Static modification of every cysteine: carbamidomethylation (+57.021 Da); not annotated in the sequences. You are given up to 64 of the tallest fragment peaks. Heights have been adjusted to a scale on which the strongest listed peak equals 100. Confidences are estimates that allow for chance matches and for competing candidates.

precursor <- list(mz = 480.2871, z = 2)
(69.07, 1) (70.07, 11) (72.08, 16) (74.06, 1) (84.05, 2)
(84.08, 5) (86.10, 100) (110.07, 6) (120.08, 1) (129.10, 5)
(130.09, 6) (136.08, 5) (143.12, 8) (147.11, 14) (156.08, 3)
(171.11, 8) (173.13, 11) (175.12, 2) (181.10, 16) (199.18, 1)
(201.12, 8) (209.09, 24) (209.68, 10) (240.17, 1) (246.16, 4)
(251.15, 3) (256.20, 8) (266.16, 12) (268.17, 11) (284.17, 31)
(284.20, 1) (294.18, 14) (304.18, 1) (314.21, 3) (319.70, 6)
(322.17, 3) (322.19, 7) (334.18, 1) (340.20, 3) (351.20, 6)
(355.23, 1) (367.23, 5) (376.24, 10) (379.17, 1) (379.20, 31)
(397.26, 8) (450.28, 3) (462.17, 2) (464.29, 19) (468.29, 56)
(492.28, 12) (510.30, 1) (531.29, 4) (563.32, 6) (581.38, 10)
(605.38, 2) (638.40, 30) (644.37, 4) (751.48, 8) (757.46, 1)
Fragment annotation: 147.11 [y1+ +K], 284.17 [y2+ +H], 397.26 [y3+ +I], 468.29 [y4+ +A], 581.38 [y5+ +I], 638.40 [y6+ +G], 319.70 [y6++], 751.48 [y7+ +L], 376.24 [y7++], 209.09 [b2+ +[Gln->pyro-Glu]-QP], 322.17 [b3+ +L], 379.20 [b4+ +G], 492.28 [b5+ +I], 563.32 [b6+ +A], 129.10 [y1-H2O+], 130.09 [y1-NH3+], 266.16 [y2-H2O+], 450.28 [y4-H2O+], 84.05 [a1+], 181.10 [a2+], 294.18 [a3+], 351.20 [a4+], 464.29 [a5+], 143.12 [internal-LG-CO], 171.11 [internal-LG], 251.15 [internal-IH], 268.17 [internal-PLG], 284.20 [internal-LGI], 322.19 [internal-AIH], 355.23 [internal-LGIA], 70.07 [immonium P], 84.08 [immonium K-NH3], 86.10 [immonium L/I], 110.07 [immonium H]
Assignment: [Gln->pyro-Glu]-QPLGIAIHK
Conf.: 99%
Other possibilities: none found
PTMs: cyclisation to pyroglutamate on the N-terminus; Elemental formula: C45H74N12O11; Error: -0.4 ppm; Share of listed intensity explained: 83%; Bond coverage: 7 of 8; From protein: Ssr2554 protein (ssr2554, P73961); Protein's organism: Synechocystis sp.; Residues the ladder does not order: Q1-P2

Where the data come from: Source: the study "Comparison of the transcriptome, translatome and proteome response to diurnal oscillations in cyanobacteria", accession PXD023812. Sample organism: Synechocystis sp. PCC 6803 substr. GT-I. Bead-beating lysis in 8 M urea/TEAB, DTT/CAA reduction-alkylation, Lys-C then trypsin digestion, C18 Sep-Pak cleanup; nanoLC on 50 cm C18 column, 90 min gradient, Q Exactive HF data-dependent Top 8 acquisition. Recorded for this sample: strain: PCC 6803 substrain GT-I; material: cells; medium: BG-11; setting: turbidostat photobioreactor, artificial day-night light regime, 7% CO2. Proteolysis was carried out with trypsin. Tandem mass spectra were obtained on Q Exactive HF by means of HCD fragmentation.